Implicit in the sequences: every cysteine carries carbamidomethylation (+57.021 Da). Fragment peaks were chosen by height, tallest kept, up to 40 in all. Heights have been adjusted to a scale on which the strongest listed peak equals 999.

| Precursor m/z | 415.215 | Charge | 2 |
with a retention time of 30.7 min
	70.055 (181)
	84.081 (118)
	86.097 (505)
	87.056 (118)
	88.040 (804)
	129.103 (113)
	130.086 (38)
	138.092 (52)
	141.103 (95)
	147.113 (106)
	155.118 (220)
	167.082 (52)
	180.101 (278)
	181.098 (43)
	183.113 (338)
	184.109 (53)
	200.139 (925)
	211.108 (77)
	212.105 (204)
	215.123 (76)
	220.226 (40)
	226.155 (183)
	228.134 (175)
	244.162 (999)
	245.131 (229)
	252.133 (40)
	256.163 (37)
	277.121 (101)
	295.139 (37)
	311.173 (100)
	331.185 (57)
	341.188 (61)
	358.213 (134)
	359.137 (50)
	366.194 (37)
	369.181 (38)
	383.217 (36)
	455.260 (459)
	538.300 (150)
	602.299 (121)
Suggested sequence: NLM[+15.9949]PNPK
Probability: 0.99
Theoretical neutral mass: 828.4164 Da
Share of listed intensity explained: 63%
Bonds covered: 5 of 6
Observed mass: 828.415 Da
Residues whose order the peaks leave open: N1-L2
Explained peaks:
	70.055 (181) unassigned
	84.081 (118) immonium K-NH3
	86.097 (505) immonium L/I
	87.056 (118) a(1)
	88.040 (804) unassigned
	129.103 (113) y(1)-H2O
	130.086 (38) y(1)-NH3
	138.092 (52) unassigned
	141.103 (95) unassigned
	147.113 (106) y(1)
	155.118 (220) unassigned
	167.082 (52) unassigned
	180.101 (278) unassigned
	181.098 (43) unassigned
	183.113 (338) unassigned
	184.109 (53) int. PN-CO
	200.139 (925) a(2)
	211.108 (77) b(2)-NH3
	212.105 (204) int. PN
	215.123 (76) unassigned
	220.226 (40) unassigned
	226.155 (183) y(2)-H2O
	228.134 (175) b(2)
	244.162 (999) y(2)
	245.131 (229) unassigned
	252.133 (40) unassigned
	256.163 (37) unassigned
	277.121 (101) unassigned
	295.139 (37) unassigned
	311.173 (100) b(3)-CH4SO
	331.185 (57) unassigned
	341.188 (61) y(3)-NH3
	358.213 (134) y(3)
	359.137 (50) int. M[+15.9949]PN
	366.194 (37) unassigned
	369.181 (38) unassigned
	383.217 (36) p-CH4SO^2
	455.260 (459) y(4)
	538.300 (150) y(5)-CH4SO
	602.299 (121) y(5)

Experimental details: Sample source (organism): Streptococcus pneumoniae TIGR4. Recorded for this sample: strain: TIGR4; material: purified 70S ribosome; genotype: wild type; extract: in-gel trypsin digest, three gel slices. Protease used: trypsin. Measured on Q Exactive HF.